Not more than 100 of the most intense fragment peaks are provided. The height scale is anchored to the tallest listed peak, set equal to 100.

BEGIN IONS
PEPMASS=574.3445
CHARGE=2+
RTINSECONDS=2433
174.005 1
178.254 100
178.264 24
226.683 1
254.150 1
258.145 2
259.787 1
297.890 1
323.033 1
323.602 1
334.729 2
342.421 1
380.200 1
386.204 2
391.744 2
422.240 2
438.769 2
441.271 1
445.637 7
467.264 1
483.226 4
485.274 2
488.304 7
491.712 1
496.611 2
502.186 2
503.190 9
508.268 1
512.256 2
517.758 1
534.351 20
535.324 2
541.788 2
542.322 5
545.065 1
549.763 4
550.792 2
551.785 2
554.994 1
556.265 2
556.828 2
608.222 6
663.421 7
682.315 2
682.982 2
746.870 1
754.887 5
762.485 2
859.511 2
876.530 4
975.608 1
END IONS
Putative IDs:
1) ATVNVKIFQK (confidence 90%)
Modified residues: none | Theoretical neutral mass: 1146.6761 Da | Intensity explained: 14% | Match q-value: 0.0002 | Protein: Neural cell adhesion molecule 1 (NCAM1, P13591) | Protein's organism: Homo sapiens | Order not shown by the fragments: A1-T2, F8-K10
Labelled peaks: 422.240 y3 +FQK, 535.324 y4 +I, 663.421 y5 +K, 762.485 y6 +V, 876.530 y7 +N, 438.769 y7^2+, 975.608 y8 +V, 488.304 y8^2+, 386.204 b4, 485.274 b5 +V, 258.145 y2-NH3, 859.511 y7-NH3, 254.150 b3-H2O, 467.264 b5-H2O

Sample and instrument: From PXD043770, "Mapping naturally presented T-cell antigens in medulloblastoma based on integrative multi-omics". organism=Homo sapiens. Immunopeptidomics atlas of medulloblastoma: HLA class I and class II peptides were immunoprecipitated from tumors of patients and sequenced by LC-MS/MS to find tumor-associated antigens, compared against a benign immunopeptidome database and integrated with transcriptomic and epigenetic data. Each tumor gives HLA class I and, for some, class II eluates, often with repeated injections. Experimental condition: material: brain tumor tissue; clinical group: medulloblastoma; extract: HLA class I immunoprecipitation (W6/32). No protease was used to prepare these peptides. Fragmentation by CID; spectra measured on Orbitrap Fusion Lumos.